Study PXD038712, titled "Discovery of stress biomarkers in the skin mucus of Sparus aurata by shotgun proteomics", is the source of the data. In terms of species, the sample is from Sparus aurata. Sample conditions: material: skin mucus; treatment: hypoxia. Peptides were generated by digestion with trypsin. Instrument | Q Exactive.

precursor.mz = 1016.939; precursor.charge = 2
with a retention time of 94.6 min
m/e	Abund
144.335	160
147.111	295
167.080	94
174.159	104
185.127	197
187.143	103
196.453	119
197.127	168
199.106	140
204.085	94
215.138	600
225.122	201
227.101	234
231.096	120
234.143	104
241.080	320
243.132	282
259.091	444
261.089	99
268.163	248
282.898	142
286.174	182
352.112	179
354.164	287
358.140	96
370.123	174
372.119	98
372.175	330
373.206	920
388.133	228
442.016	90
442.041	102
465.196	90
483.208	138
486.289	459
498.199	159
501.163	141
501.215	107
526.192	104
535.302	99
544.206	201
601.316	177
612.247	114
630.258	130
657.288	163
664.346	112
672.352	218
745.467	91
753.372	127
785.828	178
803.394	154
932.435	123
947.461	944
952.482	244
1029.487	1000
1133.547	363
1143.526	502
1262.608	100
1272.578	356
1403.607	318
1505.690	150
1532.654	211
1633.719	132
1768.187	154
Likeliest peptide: ELEEEMENPEMADLPEK 99%
Calculated monoisotopic mass: 2031.8653 Da | Cleavages seen: 14 of 16 | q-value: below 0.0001 | Species: Sparus aurata
Fragment assignments: 147.111 y1+, 373.206 y3+, 486.289 y4+, 601.316 y5+, 672.352 y6+, 803.394 y7+, 932.435 y8+, 1029.487 y9+, 1143.526 y10+, 1272.578 y11+, 1403.607 y12+, 1532.654 y13+, 243.132 b2+, 372.175 b3+, 501.215 b4+, 630.258 b5+, 225.122 b2-H2O+, 354.164 b3-H2O+, 483.208 b4-H2O+, 612.247 b5-H2O+, 215.138 a2+, 199.106 internal PE-CO, 227.101 internal PE, 231.096 internal EE-CO, 241.080 internal EE-H2O, 259.091 internal EE, 261.089 internal EM, 358.140 internal PEM, 370.123 internal EEE-H2O, 388.133 internal EEE, 544.206 internal PEMAD, 657.288 internal PEMADL
Likely interfering peptide: LATIEDQQWPADESTLSK (2+), giving 185.127 b2+, 234.143 y2+, 286.174 b3+, 535.302 y5+, 664.346 y6+, 947.461 y9+, 1133.547 y10+, 1633.719 y14+